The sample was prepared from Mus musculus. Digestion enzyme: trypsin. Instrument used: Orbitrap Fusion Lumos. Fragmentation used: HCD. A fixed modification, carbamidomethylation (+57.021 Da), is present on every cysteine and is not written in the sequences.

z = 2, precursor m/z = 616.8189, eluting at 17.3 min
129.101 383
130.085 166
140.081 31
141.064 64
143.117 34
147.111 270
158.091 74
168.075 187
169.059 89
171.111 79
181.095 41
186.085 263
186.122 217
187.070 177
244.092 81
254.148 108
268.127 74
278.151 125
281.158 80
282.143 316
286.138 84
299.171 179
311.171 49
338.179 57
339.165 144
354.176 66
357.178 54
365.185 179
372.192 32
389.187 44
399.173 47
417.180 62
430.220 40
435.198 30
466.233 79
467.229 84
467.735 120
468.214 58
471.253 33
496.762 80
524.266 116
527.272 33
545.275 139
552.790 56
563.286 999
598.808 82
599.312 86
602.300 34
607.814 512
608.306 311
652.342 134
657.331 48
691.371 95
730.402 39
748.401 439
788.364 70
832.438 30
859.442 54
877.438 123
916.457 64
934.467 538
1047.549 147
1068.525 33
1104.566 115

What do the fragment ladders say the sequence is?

The precursor m/z of 616.8189 at charge 2+ translates to a neutral mass of 1231.623 Da.

y ladder, read from the C-terminal end, beginning with water plus a proton (19.018):
y1 147.111: +128.093 = K
y2 278.151: +131.040 = M
y3 365.185: +87.034 = S
y4 466.233: +101.048 = T
y5 563.286: +97.053 = P
y6 691.371: +128.085 = K
y7 748.401: +57.030 = G
y8 877.438: +129.037 = E
y9 934.467: +57.029 = G
y10 1047.549: +113.082 = L/I
y11 1104.566: +57.017 = G
Final y -> MH+: 128.06 = Q

b series from the N-terminal end, starting value H+ (1.007):
b2 186.085: +185.078 = maybe A + N, or G + Q; order not shown
b3 299.171: +113.086 = L/I

This spectrum was matched to QGLGEGKPTSMK, which has a computed mass of 1231.623 Da. The steps do not tell L from I, so the letters chosen there are not shown by the ladders.

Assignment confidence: near certain, 99%
Fragment ions: 147.11 -> y1 +K, 278.15 -> y2 +M, 365.19 -> y3 +S, 466.23 -> y4 +T, 563.29 -> y5 +P, 691.37 -> y6 +K, 748.40 -> y7 +G, 877.44 -> y8 +E, 934.47 -> y9 +G, 467.74 -> y9++, 1047.55 -> y10 +L, 1104.57 -> y11 +G, 552.79 -> y11++, 186.09 -> b2 +QG, 299.17 -> b3 +L, 129.10 -> y1-H2O, 130.09 -> y1-NH3, 545.28 -> y5-H2O, 730.40 -> y7-H2O, 859.44 -> y8-H2O, 430.22 -> y8-H2O++, 916.46 -> y9-H2O, 168.08 -> b2-H2O, 169.06 -> b2-NH3, 281.16 -> b3-H2O, 282.14 -> b3-NH3, 338.18 -> b4-H2O, 339.17 -> b4-NH3, 467.23 -> b5-H2O, 468.21 -> b5-NH3, 652.34 -> b7-H2O, 1068.53 -> b11-H2O, 158.09 -> a2, 607.81 -> parent-H2O++, 608.31 -> parent-NH3++, 143.12 -> internal-GL-CO, 171.11 -> internal-GL, 186.12 -> internal-GK, 187.07 -> internal-GE, 244.09 -> internal-GEG, 268.13 -> internal-PTS-H2O, 286.14 -> internal-PTS, 357.18 -> internal-GLGE, 417.18 -> internal-PTSM